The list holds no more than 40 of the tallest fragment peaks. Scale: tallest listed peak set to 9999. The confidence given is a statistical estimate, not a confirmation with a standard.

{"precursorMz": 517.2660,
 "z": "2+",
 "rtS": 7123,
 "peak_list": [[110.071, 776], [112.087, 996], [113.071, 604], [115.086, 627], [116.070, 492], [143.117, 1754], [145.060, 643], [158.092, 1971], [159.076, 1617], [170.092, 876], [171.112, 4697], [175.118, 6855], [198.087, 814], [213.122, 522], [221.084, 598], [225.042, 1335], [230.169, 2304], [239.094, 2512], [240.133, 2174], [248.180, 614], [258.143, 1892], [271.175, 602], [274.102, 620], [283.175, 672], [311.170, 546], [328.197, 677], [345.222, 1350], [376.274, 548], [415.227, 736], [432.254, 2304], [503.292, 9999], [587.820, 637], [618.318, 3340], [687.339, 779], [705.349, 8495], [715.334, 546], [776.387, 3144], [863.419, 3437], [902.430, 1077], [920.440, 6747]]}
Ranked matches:
1) LGSASDASGLR (99%)
Theoretical neutral mass: 1032.5200 Da; Cleavages seen: 9 of 10; Organism: Chlamydomonas reinhardtii; Precursor neutral mass: 1032.517 Da; Order not shown by the fragments: G9-L10
Explained peaks:
- y_5, 503.292
- y_7, 705.349
- y_1, 175.118
- y_10, 920.440
- b_2, 171.112
- y_9, 863.419
- y_6, 618.318
- y_8, 776.387
- y_4, 432.254
- b_3-H2O, 240.133
- y_1-NH3, 158.092
- b_3, 258.143
- a_2, 143.117
- int(SA), 159.076
- y_3, 345.222
- y_10-H2O, 902.430
- imm R-NH3, 112.087
- y_7-H2O, 687.339
- y_4-NH3, 415.227
- y_3-NH3, 328.197
- int(GS), 145.060
- int(ASD), 274.102
- y_2-NH3, 271.175
- b_4-H2O, 311.170

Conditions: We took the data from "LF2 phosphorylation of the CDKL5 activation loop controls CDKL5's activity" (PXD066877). The sample is from Chlamydomonas reinhardtii. The sample: method: TMT 6-plex, Q Exactive Plus. Protease used: trypsin. The fragments were produced by HCD.